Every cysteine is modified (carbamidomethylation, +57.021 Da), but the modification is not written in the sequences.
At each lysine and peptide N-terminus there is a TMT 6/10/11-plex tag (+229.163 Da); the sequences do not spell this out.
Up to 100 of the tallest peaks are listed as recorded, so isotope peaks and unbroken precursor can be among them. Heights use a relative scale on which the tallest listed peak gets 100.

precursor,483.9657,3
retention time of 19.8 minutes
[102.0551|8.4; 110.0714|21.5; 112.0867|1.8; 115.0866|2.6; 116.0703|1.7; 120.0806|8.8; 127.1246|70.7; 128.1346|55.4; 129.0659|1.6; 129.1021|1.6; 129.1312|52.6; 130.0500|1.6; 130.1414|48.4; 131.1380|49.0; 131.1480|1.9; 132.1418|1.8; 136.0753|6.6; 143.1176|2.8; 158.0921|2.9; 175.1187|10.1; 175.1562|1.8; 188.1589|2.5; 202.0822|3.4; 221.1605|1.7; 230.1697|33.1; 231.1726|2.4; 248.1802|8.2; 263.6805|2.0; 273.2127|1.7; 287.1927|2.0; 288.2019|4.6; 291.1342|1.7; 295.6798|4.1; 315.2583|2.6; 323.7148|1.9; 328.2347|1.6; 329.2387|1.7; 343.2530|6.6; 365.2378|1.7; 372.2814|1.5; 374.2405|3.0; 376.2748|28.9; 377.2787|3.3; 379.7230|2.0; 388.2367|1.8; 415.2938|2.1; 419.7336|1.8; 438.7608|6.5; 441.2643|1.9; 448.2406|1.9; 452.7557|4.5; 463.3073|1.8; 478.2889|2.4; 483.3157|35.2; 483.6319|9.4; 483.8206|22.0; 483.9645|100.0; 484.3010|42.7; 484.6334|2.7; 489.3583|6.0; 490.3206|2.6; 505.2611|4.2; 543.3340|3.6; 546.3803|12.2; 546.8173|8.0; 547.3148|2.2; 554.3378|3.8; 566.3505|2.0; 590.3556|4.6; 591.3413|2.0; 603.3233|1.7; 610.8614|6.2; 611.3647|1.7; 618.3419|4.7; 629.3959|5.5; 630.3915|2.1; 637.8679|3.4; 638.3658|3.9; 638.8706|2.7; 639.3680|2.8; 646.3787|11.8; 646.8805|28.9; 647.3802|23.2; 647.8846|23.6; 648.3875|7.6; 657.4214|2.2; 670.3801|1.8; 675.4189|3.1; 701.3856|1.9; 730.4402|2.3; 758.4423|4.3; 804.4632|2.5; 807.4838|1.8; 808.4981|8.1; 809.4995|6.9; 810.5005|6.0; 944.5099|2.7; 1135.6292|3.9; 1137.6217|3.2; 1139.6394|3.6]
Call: IFREEGLK (confident)
Precursor mass error: -0.3 ppm; Intensity explained: 60%; Bonds covered: 7 of 7; Protein: Solute carrier family 25 member 30 (SLC25A30, A0A8V0XL25); Location: 59-66; Organism: Gallus gallus; Observed mass: 1448.875 Da; Order taken from the database: none
Peak assignments:
- 376.2748: y1+
- 489.3583: y2+
- 546.3803: y3+
- 675.4189: y4+
- 804.4632: y5+
- 343.2530: b1+
- 490.3206: b2+
- 323.7148: b3++
- 388.2367: b4++
- 452.7557: b5++
- 629.3959: b3-NH3+
- 758.4423: b4-NH3+
- 379.7230: b4-NH3++
- 944.5099: b6-NH3+
- 315.2583: a1+
- 478.2889: p-NH3+++
- 483.9645: p+++
- 102.0551: immonium E
- 112.0867: immonium R-NH3
- 120.0806: immonium F
- 230.1697: whole tag
- 127.1246: reporter
- 128.1346: reporter
- 129.1312: reporter
- 130.1414: reporter
- 131.1380: reporter
- 131.1480: reporter
- 132.1418: reporter iso1
- 231.1726: whole tag iso1
- 377.2787: y1+ iso1
- 484.3010: p+++ iso1
- 484.6334: p+++ iso2

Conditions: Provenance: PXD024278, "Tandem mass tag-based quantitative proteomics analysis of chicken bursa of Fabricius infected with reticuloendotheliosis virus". Species sampled: Gallus gallus. The sample: strain: specific-pathogen-free chicken; material: bursa of Fabricius; fraction: 5. Protein cleavage by trypsin. Recorded with HCD fragmentation (instrument: Q Exactive Plus).